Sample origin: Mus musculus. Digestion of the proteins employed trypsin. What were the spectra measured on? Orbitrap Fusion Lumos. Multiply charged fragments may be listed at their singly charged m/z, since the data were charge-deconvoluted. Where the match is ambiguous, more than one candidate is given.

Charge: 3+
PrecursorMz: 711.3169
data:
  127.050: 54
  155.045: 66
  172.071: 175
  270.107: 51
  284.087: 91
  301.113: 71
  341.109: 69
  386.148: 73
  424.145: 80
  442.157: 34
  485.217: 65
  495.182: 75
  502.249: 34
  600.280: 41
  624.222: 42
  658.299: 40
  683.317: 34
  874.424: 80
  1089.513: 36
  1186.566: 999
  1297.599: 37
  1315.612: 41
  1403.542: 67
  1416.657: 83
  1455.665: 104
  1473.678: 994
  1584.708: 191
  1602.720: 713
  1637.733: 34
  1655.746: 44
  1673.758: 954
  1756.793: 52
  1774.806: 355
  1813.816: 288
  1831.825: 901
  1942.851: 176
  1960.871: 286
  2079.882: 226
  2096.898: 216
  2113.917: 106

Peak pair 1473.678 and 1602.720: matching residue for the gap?
A gap of 129.042 fits glutamate (E), residue mass 129.043.

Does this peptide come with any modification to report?
No, none.

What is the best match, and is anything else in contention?
GNEGTAEGTEPSQSERPEEK
Confidence in the match: firm, 99%

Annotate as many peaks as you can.
155.05 = b_2-NH3, 172.07 = b_2, 284.09 = b_3-NH3, 301.11 = b_3, 341.11 = b_4-NH3, 442.16 = b_5-NH3, 502.25 = y_4, 874.42 = y_7, 1089.51 = y_9, 1186.57 = y_10, 1297.60 = y_11-H2O, 1315.61 = y_11, 1416.66 = y_12, 1455.67 = y_13-H2O, 1473.68 = y_13, 1584.71 = y_14-H2O, 1602.72 = y_14, 1655.75 = y_15-H2O, 1673.76 = y_15, 1756.79 = y_16-H2O, 1774.81 = y_16, 1813.82 = y_17-H2O, 1831.83 = y_17, 1942.85 = y_18-H2O, 1960.87 = y_18

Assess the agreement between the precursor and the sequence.
With a calculated m/z of 711.3173, the error comes to -0.6 ppm.

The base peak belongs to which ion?
That's y_10 at m/z 1186.566, in other words the last 10 residues (PSQSERPEEK), charge 1+.

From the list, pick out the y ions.
y4, y7, y9, y10, y11, y12, y13, y14, y15, y16, y17 and y18.

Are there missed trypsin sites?
There are none.